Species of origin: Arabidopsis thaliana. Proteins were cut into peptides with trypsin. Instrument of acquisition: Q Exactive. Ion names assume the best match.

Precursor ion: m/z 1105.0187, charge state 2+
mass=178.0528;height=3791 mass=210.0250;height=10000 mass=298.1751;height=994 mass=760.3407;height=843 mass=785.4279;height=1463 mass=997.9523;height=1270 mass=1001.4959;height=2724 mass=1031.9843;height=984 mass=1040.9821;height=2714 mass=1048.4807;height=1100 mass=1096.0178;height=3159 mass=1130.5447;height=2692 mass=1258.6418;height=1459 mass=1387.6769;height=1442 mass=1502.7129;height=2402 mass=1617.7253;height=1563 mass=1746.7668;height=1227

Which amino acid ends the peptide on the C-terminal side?
Lysine, written K.

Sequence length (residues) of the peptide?
Residues: 18.

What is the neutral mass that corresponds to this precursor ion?
From (m/z − 1.00728) × 2 we get 2208.023 Da.

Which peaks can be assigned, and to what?
298.1751: b3-H2O | 785.4279: y6 | 997.9523: y16^2+ | 1001.4959: y8 | 1031.9843: b17^2+ | 1048.4807: y17^2+ | 1096.0178: p-H2O^2+ | 1130.5447: y9 | 1258.6418: y10 | 1387.6769: y11 | 1502.7129: y12 | 1617.7253: y13 | 1746.7668: y14

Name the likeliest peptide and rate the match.
* LTTFEDDEKESEYGYVRK (high, 99%)